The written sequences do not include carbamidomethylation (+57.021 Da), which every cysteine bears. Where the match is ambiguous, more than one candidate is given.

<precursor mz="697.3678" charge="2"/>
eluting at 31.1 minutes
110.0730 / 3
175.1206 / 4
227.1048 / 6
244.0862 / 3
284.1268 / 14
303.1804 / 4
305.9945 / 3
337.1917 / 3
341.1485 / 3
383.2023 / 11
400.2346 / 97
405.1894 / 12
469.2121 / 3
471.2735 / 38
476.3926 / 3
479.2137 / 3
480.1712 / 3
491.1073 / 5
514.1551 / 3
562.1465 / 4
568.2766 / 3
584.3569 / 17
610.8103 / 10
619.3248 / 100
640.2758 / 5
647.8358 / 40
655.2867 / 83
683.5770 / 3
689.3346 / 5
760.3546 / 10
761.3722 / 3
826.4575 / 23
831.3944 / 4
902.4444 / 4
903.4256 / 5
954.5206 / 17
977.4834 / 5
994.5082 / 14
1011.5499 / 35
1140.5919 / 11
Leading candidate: VGPEGQQNLAPGAR
Conf.: 0.99
Other candidates: none found
Calculated mass: 1392.7110 Da
Error: +7.2 ppm
Intensity explained: 71%
Backbone bonds with an ion: 11 of 13
From protein: Autoimmune regulator (AIRE, O43918)
Residues: 420-433
Measured neutral mass: 1392.721 Da
Ions assigned: y1 175.1206 | int PE 227.1048 | int GPE 284.1268 | y3 303.1804 | int GPEG 341.1485 | y4 400.2346 | y5 471.2735 | b6 568.2766 | y6 584.3569 | y12-NH3 2+ 610.8103 | y12 2+ 619.3248 | y13 2+ 647.8358 | y8 826.4575 | y9 954.5206 | b10-NH3 977.4834 | b10 994.5082 | y10 1011.5499 | y11 1140.5919

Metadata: The sample under study is from Homo sapiens. MS/MS fragmentation: HCD.